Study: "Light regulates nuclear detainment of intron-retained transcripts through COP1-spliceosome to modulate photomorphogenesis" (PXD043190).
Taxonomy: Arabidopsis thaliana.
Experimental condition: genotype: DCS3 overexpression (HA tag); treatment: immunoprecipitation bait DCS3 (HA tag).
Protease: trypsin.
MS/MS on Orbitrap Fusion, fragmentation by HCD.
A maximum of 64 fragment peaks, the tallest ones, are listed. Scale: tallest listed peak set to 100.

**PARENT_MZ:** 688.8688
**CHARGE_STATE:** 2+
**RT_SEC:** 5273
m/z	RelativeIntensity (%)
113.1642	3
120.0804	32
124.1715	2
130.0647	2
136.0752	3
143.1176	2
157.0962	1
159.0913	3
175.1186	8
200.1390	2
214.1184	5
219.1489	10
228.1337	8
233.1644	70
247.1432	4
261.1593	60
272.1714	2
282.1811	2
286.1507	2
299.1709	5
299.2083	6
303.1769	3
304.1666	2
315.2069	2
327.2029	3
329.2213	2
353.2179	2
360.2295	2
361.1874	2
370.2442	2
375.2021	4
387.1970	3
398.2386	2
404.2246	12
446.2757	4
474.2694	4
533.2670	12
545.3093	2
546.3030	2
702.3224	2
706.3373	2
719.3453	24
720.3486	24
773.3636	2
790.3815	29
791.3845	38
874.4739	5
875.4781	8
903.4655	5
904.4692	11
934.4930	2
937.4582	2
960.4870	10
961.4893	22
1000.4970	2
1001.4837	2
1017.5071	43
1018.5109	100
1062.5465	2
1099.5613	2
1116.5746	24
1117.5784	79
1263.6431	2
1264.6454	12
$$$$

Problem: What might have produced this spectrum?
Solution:
- IFVGGLAWETQR: very high, 99%

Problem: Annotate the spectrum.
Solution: y(1)+ at 175.1186 | y(2)+ at 303.1769 | y(3)+ at 404.2246 | y(4)+ at 533.2670 | y(5)+ at 719.3453 | y(6)+ at 790.3815 | y(7)+ at 903.4655 | y(8)+ at 960.4870 | y(9)+ at 1017.5071 | y(10)+ at 1116.5746 | y(11)+ at 1263.6431 | b(2)+ at 261.1593 | b(3)+ at 360.2295 | b(5)+ at 474.2694 | y(2)-NH3+ at 286.1507 | y(3)-NH3+ at 387.1970 | y(5)-NH3+ at 702.3224 | a(2)+ at 233.1644 | a(5)+ at 446.2757 | int. VG at 157.0962 | int. VGG at 214.1184 | int. FV-CO at 219.1489 | int. GGL at 228.1337 | int. FV at 247.1432 | int. GGLA at 299.1709 | int. FVG at 304.1666 | int. VGGL at 327.2029 | int. FVGG at 361.1874 | Imm-F at 120.0804 | Imm-W at 159.0913